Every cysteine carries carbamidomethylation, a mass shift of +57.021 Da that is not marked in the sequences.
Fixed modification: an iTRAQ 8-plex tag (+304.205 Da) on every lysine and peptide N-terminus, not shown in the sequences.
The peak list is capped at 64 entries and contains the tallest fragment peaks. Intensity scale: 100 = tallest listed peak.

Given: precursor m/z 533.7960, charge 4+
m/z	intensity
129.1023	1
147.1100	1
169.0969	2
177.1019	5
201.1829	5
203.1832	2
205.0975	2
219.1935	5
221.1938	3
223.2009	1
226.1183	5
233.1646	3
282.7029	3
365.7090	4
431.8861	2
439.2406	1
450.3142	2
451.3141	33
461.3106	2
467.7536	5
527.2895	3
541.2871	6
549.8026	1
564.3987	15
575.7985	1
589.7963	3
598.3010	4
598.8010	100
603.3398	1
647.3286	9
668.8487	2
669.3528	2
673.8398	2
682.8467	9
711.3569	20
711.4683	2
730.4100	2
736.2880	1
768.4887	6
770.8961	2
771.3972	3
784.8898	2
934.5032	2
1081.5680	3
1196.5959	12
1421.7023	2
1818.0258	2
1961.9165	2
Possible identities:
1. RPGDFGFDPAGFLK (0.99)
Modifications: only the fixed ones | Chemical formula: C86[13C]14H150N24[15N]2O25 | Precursor error: -5.9 ppm | Intensity explained: 84% | Residues the ladder does not order: P2-D4
Fragment assignments:
129.1023	1	unknown
147.1100	1	unknown
169.0969	2	int(PA)
177.1019	5	int(FG-CO)
201.1829	5	unknown
203.1832	2	unknown
205.0975	2	int(FG)
219.1935	5	unknown
221.1938	3	unknown
223.2009	1	unknown
226.1183	5	int(PAG)
233.1646	3	unknown
282.7029	3	y2++
365.7090	4	b4++
431.8861	2	unknown
439.2406	1	b5++
450.3142	2	unknown
451.3141	33	y1
461.3106	2	b1
467.7536	5	b6++
527.2895	3	unknown
541.2871	6	b7++
549.8026	1	unknown
564.3987	15	y2
575.7985	1	unknown
589.7963	3	b8-H2O++
598.3010	4	unknown
598.8010	100	b8++
603.3398	1	unknown
647.3286	9	b9++
668.8487	2	unknown
669.3528	2	unknown
673.8398	2	b10-H2O++
682.8467	9	b10++
711.3569	20	b11++
711.4683	2	y3
730.4100	2	b4
736.2880	1	unknown
768.4887	6	y4
770.8961	2	unknown
771.3972	3	unknown
784.8898	2	b12++
934.5032	2	b6
1081.5680	3	b7
1196.5959	12	b8
1421.7023	2	b11
1818.0258	2	unknown
1961.9165	2	unknown

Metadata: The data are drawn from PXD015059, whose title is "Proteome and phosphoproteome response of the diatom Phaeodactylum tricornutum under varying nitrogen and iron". This sample is of Phaeodactylum tricornutum origin. Conditions of this sample: material: cells; fraction: fraction 3. Which instrument? LTQ Orbitrap Velos.